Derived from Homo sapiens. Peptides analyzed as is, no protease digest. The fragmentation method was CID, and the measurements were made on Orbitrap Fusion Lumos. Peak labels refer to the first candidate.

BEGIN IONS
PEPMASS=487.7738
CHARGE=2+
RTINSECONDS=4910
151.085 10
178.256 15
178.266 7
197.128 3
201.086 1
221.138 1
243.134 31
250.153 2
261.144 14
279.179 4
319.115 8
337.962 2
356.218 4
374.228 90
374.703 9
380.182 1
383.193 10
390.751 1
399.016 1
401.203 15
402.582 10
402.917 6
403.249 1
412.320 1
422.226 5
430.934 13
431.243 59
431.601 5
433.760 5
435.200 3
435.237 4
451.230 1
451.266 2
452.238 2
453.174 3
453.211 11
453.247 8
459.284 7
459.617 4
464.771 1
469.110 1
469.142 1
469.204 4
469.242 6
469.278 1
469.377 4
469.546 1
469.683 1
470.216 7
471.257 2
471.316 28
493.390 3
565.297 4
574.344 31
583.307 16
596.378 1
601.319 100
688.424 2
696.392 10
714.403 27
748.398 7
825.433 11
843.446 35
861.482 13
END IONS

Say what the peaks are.
201.086 = b2, 243.134 = y2-H2O, 261.144 = y2, 356.218 = y3-H2O, 374.228 = y3, 383.193 = b4-H2O, 401.203 = b4, 574.344 = y5, 583.307 = b6-H2O, 601.319 = b6, 696.392 = b7-H2O, 714.403 = b7, 825.433 = b8-H2O, 843.446 = b8

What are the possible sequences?
AESISLLEL, 99%

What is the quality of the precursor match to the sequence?
Calculation gives m/z 487.7739, hence an error of -0.1 ppm.